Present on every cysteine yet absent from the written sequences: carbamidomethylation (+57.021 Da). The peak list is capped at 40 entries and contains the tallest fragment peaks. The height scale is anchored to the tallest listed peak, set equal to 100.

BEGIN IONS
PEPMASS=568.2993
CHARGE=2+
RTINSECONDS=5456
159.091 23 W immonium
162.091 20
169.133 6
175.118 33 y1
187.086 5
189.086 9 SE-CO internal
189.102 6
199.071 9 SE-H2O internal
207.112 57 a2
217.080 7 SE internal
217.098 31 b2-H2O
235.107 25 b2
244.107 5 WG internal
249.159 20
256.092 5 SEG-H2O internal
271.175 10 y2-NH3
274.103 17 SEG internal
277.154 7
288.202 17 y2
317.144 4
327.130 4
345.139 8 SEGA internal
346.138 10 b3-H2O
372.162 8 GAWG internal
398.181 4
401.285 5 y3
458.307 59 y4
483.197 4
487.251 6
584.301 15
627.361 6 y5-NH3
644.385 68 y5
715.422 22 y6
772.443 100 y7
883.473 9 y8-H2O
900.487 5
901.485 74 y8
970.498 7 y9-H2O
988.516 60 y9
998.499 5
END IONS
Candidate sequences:
  FSEGAWGILR 99%
Modified residues: none | Molecular formula: C53H78N14O14 | Monoisotopic mass: 1134.5822 Da | Mass error: +1.6 ppm | Explained intensity: 86% | Backbone bonds with an ion: 9 of 9 | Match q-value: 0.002 | Order not shown by the fragments: none

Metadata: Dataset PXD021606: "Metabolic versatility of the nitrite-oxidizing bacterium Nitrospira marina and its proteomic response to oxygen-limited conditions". The material is from Nitrospira marina Nb-295. Proteins were cut into peptides with trypsin. Note that the instrument was Q Exactive.